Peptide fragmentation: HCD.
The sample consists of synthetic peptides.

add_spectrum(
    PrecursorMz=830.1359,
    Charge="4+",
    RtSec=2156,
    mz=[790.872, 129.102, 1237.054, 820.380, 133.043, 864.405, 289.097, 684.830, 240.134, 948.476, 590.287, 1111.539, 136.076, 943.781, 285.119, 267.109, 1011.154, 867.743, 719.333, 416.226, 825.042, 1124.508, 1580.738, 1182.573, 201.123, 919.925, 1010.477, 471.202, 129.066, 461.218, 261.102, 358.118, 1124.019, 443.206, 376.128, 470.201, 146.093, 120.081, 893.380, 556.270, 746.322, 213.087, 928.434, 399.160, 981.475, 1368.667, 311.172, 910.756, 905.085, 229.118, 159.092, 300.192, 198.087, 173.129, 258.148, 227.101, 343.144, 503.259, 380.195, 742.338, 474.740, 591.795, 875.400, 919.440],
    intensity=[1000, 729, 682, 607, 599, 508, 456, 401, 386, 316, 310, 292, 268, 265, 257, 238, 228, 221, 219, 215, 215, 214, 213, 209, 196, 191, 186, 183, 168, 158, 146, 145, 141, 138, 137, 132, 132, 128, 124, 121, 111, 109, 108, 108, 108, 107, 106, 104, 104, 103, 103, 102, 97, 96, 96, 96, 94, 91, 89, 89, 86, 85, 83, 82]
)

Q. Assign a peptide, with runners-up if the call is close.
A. {"AGC[+57.0215]SIVEKPEGGGGYQFPDWAYKTESSPGSR": "very high"}

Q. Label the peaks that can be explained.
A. 120.081 = Imm-F, 129.066 = b_2+, 133.043 = Imm-C(cam), 136.076 = Imm-Y, 159.092 = Imm-W, 173.129 = SI-CO internal, 201.123 = SI internal, 213.087 = PD internal, 227.101 = PE internal, 229.118 = VE internal, 261.102 = a_3+, 289.097 = b_3+, 300.192 = SIV internal, 358.118 = b_4-H2O+, 376.128 = b_4+, 416.226 = y_4+, 470.201 = PDWA internal, 471.202 = b_5-H2O+, 474.740 = y_9++, 503.259 = y_5+, 556.270 = y_10++, 590.287 = y_6+, 591.795 = y_11++, 684.830 = y_12++, 719.333 = y_7+, 742.338 = y_13++, 790.872 = y_14++, 820.380 = y_8+, 825.042 = y_23+++, 864.405 = y_15++, 867.743 = y_24+++, 910.756 = y_25+++, 919.440 = y_16-H2O++, 919.925 = y_16-NH3++, 928.434 = y_16++, 943.781 = y_26+++, 948.476 = y_9+, 981.475 = y_27+++, 1010.477 = y_28+++, 1111.539 = y_10+, 1124.019 = y_21++, 1182.573 = y_11+, 1237.054 = y_23++, 1368.667 = y_12+, 1580.738 = y_14+

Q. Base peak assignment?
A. Assignment for m/z 790.872: y_14++, i.e. the last 14 residues (PDWAYKTESSPGSR), charge 2+.

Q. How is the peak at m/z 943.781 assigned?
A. m/z 943.781 is identified as y_26+++, representing the last 26 residues (VEKPEGGGGYQFPDWAYKTESSPGSR), charge 3+.

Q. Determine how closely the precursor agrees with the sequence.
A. From the calculated m/z, 830.1347, an error of +1.5 ppm follows.

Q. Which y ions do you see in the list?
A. y4, y5, y6, y7, y8, y9, y10, y11, y12, y13, y14, y15, y16, y21, y23, y24, y25, y26, y27 and y28.